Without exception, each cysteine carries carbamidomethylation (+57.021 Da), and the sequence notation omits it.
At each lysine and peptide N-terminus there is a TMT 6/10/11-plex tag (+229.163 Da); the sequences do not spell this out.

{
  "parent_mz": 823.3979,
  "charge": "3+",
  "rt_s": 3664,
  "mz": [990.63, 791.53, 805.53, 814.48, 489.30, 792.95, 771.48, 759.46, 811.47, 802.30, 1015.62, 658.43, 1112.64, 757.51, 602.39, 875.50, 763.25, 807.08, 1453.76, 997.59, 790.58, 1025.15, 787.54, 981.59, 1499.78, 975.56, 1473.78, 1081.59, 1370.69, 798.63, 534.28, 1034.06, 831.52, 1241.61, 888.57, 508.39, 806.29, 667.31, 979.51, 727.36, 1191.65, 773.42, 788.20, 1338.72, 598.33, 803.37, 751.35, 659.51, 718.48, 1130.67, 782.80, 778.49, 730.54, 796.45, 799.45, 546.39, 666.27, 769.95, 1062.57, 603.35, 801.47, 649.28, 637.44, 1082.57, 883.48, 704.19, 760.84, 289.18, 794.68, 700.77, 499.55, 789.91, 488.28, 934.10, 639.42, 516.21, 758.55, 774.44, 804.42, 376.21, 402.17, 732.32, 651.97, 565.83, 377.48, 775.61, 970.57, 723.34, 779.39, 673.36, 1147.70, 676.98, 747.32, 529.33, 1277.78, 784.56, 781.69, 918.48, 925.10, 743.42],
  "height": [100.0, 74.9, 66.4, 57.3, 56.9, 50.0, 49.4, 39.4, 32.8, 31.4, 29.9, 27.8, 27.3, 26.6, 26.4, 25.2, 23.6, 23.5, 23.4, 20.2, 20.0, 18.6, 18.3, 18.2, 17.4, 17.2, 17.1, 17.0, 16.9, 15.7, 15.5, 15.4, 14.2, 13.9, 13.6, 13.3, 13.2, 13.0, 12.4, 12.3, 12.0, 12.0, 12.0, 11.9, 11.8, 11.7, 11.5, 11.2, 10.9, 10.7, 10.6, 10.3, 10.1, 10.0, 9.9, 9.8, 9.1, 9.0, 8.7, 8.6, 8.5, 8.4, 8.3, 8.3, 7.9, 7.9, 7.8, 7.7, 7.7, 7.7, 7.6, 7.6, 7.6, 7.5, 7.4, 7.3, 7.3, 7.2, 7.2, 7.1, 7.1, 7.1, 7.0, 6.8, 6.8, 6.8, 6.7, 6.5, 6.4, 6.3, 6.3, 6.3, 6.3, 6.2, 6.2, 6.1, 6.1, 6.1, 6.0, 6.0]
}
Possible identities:
- TSQLNDSSEM(ox)DPSTQISLNR (99%)
Modified residues: oxidation on M10
Formula: C96[13C]4H167N28[15N]O41S
Theoretical neutral mass: 2467.1700 Da
Mass error: +0.8 ppm
Explained intensity: 39%
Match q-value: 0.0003
From protein: TBC1 domain family member 31 (TBC1D31, Q96DN5)
Location: 1008-1027
Ions assigned: y2 (289.18) | y3 (402.17) | y4 (489.30) | y9++ (508.39) | b3-NH3 (529.33) | b3 (546.39) | y10++ (565.83) | y5 (602.39) | y5 13C (603.35) | y11++ (639.42) | y12++ (704.19) | b11-H2O++ (718.48) | b11++ (727.36) | y6 (730.54) | y13++ (747.32) | b5 (773.42) | b5 13C (774.44) | y7-NH3 (814.48) | y7 (831.52) | b6 (888.57) | y8 (918.48) | b15-H2O++ (925.10) | b15++ (934.10) | b7 (975.56) | b16-H2O++ (981.59) | b16++ (990.63) | y9-H2O (997.59) | y9 (1015.62) | b17-H2O++ (1025.15) | b17++ (1034.06) | b8 (1062.57) | b18-H2O++ (1081.59) | y10 (1130.67) | b19++ (1147.70) | b9 (1191.65) | y11 (1277.78) | b10 (1338.72) | b11 (1453.76)

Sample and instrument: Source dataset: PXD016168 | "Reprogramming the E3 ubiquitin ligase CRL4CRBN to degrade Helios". Taxon: Homo sapiens. Conditions of this sample: run type: fraction series; strain: Jurkat; material: cells; health: T-cell acute lymphoblastic leukemia cell line; time: 4 hours; tmt channels: vehicle (DMSO) x3, ALV1 1 µM, ALV2 1 µM; fraction: 13. Peptides were produced with trypsin as the protease. The instrument was Orbitrap Fusion Lumos, and the fragmentation method was CID. Fragment m/z values are accurate only to about 0.5.